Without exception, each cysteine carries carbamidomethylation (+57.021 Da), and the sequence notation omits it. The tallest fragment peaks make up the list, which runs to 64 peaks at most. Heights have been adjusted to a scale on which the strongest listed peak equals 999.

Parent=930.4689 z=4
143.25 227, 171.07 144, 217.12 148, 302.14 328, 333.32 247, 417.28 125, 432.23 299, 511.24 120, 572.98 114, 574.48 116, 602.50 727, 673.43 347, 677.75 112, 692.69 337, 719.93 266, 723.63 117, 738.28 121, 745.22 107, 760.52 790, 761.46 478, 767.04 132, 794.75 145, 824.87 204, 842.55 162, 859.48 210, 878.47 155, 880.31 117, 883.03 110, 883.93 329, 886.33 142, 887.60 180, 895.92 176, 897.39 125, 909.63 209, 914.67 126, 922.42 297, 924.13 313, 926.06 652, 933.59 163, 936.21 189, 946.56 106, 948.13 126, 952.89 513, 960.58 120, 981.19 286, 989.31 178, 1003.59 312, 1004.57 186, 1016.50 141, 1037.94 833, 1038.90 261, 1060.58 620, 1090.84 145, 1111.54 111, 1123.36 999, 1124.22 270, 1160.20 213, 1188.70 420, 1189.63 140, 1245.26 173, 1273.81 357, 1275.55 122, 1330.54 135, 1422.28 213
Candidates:
1) AVPFGDSDKMRPGDWVMAIGNPFGLGGSVSAGIVSAR - fairly high, 90%
Formula: C164H256N46O49S2
Calculated monoisotopic mass: 3717.8396 Da
Share of listed intensity explained: 51%
Observed mass: 3717.846 Da
Peak annotations:
  1123.36 b21^2
  1037.94 b19^2
  760.52 y8
  602.50 y6
  926.06 parent-H2O^4
  1060.58 y12
  761.46 y8 13C
  1273.81 b24^2
  673.43 y7
  1003.59 y11
  432.23 y4
  981.19 b18^2 or y21^2
  333.32 y3
  143.25 a2
  859.48 y9
  1004.57 y11 13C
  1245.26 b23^2
  842.55 y9-NH3
  171.07 b2
  738.28 y16^2
  880.31 y19^2 or b16^2
  946.56 y10

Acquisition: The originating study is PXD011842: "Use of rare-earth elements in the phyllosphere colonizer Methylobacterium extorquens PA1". Material from Methylorubrum extorquens PA1 was analysed. Recorded for this sample: strain: PA1; material: bacterial cells; setting: in planta (Arabidopsis thaliana phyllosphere). Digest: trypsin. Data were collected with HCD fragmentation on Orbitrap Fusion. Fragment m/z values are accurate only to about 0.5.